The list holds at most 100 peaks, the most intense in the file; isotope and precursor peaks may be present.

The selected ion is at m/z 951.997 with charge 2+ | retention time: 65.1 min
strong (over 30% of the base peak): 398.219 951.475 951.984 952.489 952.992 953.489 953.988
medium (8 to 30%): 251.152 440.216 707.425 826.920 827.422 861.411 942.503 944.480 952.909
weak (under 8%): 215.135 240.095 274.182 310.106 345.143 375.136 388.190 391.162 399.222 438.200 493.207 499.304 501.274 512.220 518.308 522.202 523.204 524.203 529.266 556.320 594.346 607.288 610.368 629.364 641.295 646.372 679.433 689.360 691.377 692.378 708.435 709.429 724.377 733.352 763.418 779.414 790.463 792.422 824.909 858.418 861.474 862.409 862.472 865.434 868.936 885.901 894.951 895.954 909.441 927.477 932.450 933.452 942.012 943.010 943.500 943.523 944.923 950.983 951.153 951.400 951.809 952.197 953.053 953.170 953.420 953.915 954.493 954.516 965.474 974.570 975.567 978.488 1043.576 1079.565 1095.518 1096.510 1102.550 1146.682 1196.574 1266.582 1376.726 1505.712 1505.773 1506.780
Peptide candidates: {"IHFPLVTYAPIC(+57.02)SQEK": 0.90}
Mods: carbamidomethylation on C12 | Theoretical neutral mass: 1901.9710 Da | Explained intensity: 16% | Measured neutral mass: 1901.979 Da
Assigned peaks: {"398.22": "b3", "861.41": "y7", "827.42": "y14 2+ M+1", "251.15": "b2", "707.43": "b6", "826.92": "y14 2+", "1505.77": "y13", "1196.57": "y10", "1506.78": "y13 M+1", "932.45": "y8", "399.22": "b3 M+1", "933.45": "y8 M+1", "1095.52": "y9", "862.41": "y7 M+1", "679.43": "a6", "708.44": "b6 M+1", "345.14": "int. SQE", "790.46": "b7-H2O"}

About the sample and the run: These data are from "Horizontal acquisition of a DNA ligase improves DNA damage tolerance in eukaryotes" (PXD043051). The origin of the sample is Adineta vaga. Bdelloid rotifer Adineta vaga was exposed to X-ray radiation and its soluble proteome was compared with non-irradiated animals at several times after irradiation. The aim was to find proteins induced by ionizing radiation, such as a horizontally acquired DNA ligase. Sample details: material: whole animal soluble protein extract. The digesting enzyme was trypsin. Which instrument? timsTOF Pro.